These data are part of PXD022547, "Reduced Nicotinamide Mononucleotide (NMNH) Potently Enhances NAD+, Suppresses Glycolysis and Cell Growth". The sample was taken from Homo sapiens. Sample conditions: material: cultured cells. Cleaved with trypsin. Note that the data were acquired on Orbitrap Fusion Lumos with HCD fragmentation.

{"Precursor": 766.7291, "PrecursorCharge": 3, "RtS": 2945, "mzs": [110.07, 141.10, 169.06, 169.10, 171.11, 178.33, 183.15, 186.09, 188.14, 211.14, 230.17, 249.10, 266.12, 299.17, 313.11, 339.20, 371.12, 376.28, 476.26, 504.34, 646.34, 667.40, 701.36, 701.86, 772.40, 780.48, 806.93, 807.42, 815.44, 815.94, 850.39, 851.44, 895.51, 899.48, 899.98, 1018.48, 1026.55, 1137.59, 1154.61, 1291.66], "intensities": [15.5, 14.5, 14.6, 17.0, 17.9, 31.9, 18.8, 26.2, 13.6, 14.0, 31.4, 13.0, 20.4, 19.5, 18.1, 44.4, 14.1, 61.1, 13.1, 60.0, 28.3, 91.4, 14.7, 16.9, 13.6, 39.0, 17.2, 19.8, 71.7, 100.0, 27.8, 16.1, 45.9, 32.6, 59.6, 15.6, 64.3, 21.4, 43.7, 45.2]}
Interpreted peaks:
376.28,y1 +K(tmt)
504.34,y2 +Q
667.40,y3 +Y
780.48,y4 +I
895.51,y5 +D
1026.55,y6 +M
1154.61,y7 +Q
1291.66,y8 +H
646.34,y8 2+
815.44,y11 2+ +PLQ
899.48,y13 2+ +PA
171.11,b2 +LG
299.17,b3 +Q
1137.59,y7-NH3
701.36,y9-H2O 2+
806.93,y11-NH3 2+
141.10,internal PA-CO
169.10,internal PA
183.15,internal PL-CO
186.09,internal GQ
211.14,internal PL
266.12,internal QH
339.20,internal PLQ
476.26,internal PLQH
110.07,immonium H
230.17,cleaved tag
701.86,y9-H2O 2+ iso1
807.42,y11-NH3 2+ iso1
815.94,y11 2+ iso1
899.98,y13 2+ iso1
Proposed sequence: LGQSDPAPLQHQMDIYQK(tmt), high, 99%
Molecular formula: C98[13C]4H161N26[15N]O31S
Calculated monoisotopic mass: 2297.1677 Da
Precursor error: -1.0 ppm
Matched intensity: 86%
Bond coverage: 12 of 17
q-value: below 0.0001
Protein's organism: Homo sapiens
Observed mass: 2297.165 Da
Stretches of unproven order: L1-G2, S4-D5, P6-A7, P8-Q10